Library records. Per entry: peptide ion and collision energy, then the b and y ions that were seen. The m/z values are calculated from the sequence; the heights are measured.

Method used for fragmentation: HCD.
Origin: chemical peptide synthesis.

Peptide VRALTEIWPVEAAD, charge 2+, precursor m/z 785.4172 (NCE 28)
m/z 134.045; int 3; ann y1
m/z 205.082; int 13; ann y2
m/z 256.177; int 1; ann b2
m/z 276.119; int 6; ann y3
m/z 405.162; int 8; ann y4
m/z 485.279; int 6; ann b8++
m/z 533.806; int 20; ann b9++
m/z 541.346; int 1; ann b5
m/z 583.340; int 4; ann b10++
m/z 601.283; int 44; ann y6
m/z 647.861; int 14; ann b11++
m/z 670.388; int 7; ann b6
m/z 683.380; int 17; ann b12++
m/z 718.898; int 5; ann b13++
m/z 783.472; int 30; ann b7
m/z 787.362; int 16; ann y7
m/z 969.552; int 100; ann b8
m/z 1066.604; int 2; ann b9
m/z 1165.673; int 17; ann b10
m/z 1294.715; int 14; ann b11
m/z 1365.753; int 5; ann b12

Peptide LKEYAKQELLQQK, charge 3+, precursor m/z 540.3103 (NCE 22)
m/z 147.113; int 5; ann y1
m/z 242.186; int 44; ann b2
m/z 275.171; int 5; ann y2
m/z 315.203; int 1; ann y5++
m/z 367.216; int 3; ann b6++
m/z 371.229; int 7; ann b3
m/z 403.230; int 3; ann y3
m/z 431.245; int 7; ann b7++
m/z 443.753; int 11; ann y7++
m/z 495.766; int 10; ann b8++
m/z 507.801; int 4; ann y8++
m/z 516.314; int 11; ann y4
m/z 543.319; int 6; ann y9++
m/z 552.308; int 11; ann b9++
m/z 605.329; int 3; ann b5
m/z 608.850; int 4; ann b10++
m/z 624.851; int 18; ann y10++
m/z 629.398; int 6; ann y5
m/z 672.880; int 3; ann b11++
m/z 689.372; int 100; ann y11++
m/z 733.424; int 5; ann b6
m/z 736.909; int 4; ann b12++
m/z 753.420; int 9; ann y12++
m/z 758.441; int 5; ann y6
m/z 886.499; int 2; ann y7

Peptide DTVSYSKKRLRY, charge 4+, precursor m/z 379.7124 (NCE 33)
m/z 182.081; int 5; ann y1
m/z 217.082; int 6; ann b2
m/z 317.535; int 3; ann y7+++
m/z 338.182; int 2; ann y2
m/z 368.235; int 5; ann y5++
m/z 371.889; int 8; ann y8+++
m/z 400.900; int 22; ann y9+++
m/z 432.282; int 8; ann y6++
m/z 433.923; int 5; ann y10+++
m/z 451.266; int 2; ann y3
m/z 475.798; int 65; ann y7++
m/z 557.330; int 34; ann y8++
m/z 600.846; int 100; ann y9++
m/z 650.380; int 2; ann y10++

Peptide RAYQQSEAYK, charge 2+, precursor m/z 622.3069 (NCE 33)
m/z 147.113; int 46; ann y1
m/z 228.146; int 1; ann b2
m/z 310.176; int 45; ann y2
m/z 324.167; int 5; ann b5++
m/z 367.683; int 8; ann b6++
m/z 381.213; int 21; ann y3
m/z 391.209; int 4; ann b3
m/z 432.204; int 5; ann b7++
m/z 467.723; int 4; ann b8++
m/z 510.256; int 5; ann y4
m/z 519.267; int 11; ann b4
m/z 597.288; int 6; ann y5
m/z 647.326; int 20; ann b5
m/z 725.346; int 3; ann y6
m/z 734.358; int 14; ann b6
m/z 853.405; int 2; ann y7
m/z 863.401; int 73; ann b7
m/z 934.438; int 100; ann b8
m/z 1016.468; int 2; ann y8
m/z 1097.501; int 49; ann b9

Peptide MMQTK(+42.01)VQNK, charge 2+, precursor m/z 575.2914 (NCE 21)
m/z 147.113; int 26; ann y1
m/z 261.156; int 32; ann y2
m/z 263.088; int 60; ann b2
m/z 389.214; int 42; ann y3
m/z 391.147; int 44; ann b3
m/z 444.251; int 100; ann y7++
m/z 488.283; int 53; ann y4
m/z 492.194; int 17; ann b4
m/z 509.771; int 50; ann y8++
m/z 658.388; int 32; ann y5
m/z 662.300; int 30; ann b5
m/z 759.436; int 87; ann y6
m/z 761.368; int 28; ann b6
m/z 887.495; int 97; ann y7
m/z 1003.470; int 9; ann b8
m/z 1018.535; int 15; ann y8

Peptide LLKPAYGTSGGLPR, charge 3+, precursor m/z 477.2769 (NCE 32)
m/z 175.119; int 6; ann y1
m/z 193.132; int 1; ann y3++
m/z 227.175; int 15; ann b2
m/z 272.172; int 29; ann y2
m/z 293.669; int 6; ann y6++
m/z 355.270; int 1; ann b3
m/z 372.226; int 1; ann b7++
m/z 385.256; int 7; ann y3
m/z 442.277; int 39; ann y4
m/z 499.299; int 100; ann y5
m/z 523.360; int 5; ann b5
m/z 538.280; int 11; ann y11++
m/z 586.331; int 74; ann y6
m/z 602.328; int 19; ann y12++
m/z 686.424; int 6; ann b6
m/z 687.378; int 10; ann y7
m/z 743.445; int 9; ann b7
m/z 744.400; int 15; ann y8
m/z 844.493; int 3; ann b8
m/z 907.463; int 6; ann y9
m/z 978.500; int 4; ann y10
m/z 1075.553; int 8; ann y11